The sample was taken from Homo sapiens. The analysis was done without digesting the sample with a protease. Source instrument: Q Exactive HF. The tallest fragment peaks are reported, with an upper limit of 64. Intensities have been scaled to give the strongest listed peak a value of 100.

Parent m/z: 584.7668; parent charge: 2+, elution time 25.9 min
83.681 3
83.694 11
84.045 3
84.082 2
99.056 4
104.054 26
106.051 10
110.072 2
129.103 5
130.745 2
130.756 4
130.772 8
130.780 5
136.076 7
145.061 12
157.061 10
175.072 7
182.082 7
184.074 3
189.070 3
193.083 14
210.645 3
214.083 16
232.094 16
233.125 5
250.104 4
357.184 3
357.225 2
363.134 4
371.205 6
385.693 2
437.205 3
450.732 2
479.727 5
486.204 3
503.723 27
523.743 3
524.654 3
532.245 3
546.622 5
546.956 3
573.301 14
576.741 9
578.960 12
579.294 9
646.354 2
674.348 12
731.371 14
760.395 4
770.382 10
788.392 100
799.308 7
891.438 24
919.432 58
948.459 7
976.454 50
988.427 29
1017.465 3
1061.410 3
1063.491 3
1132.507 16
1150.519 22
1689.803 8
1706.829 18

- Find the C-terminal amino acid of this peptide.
  Serine (S)

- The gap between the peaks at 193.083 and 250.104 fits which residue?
  The distance between the peaks is 57.021, which fits the residue mass of glycine (G), 57.021.

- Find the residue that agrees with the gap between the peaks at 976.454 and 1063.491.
  Subtraction gives 87.037, which matches the residue mass of serine (S) (87.032).

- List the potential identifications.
  1. RLSSETGGMGSS, 99%

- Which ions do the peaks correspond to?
    84.045 immonium E-H2O
  104.054 immonium M
  106.051 y1+
  145.061 internal GS
  175.072 y2-H2O+
  189.070 internal GM
  193.083 y2+
  232.094 y3-H2O+
  250.104 y3+
  357.184 b7-H2O++
  357.225 b3+
  363.134 y4-H2O+
  385.693 b8-H2O++
  479.727 b10-H2O++
  532.245 b11++
  573.301 b5+
  646.354 a6+
  674.348 b6+
  731.371 b7+
  760.395 a8+
  770.382 b8-H2O+
  788.392 b8+
  891.438 a9+
  919.432 b9+
  948.459 a10+
  976.454 b10+
  1063.491 b11+

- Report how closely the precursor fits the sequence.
  m/z calculated: 584.7668. Resulting error: 0.0 ppm.

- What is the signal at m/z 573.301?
  m/z 573.301 = b5+; the first 5 residues (RLSSE), charge 1+.

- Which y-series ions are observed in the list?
  y1, y2 and y3.

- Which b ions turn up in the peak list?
  b3, b5, b6, b7, b8, b9, b10 and b11.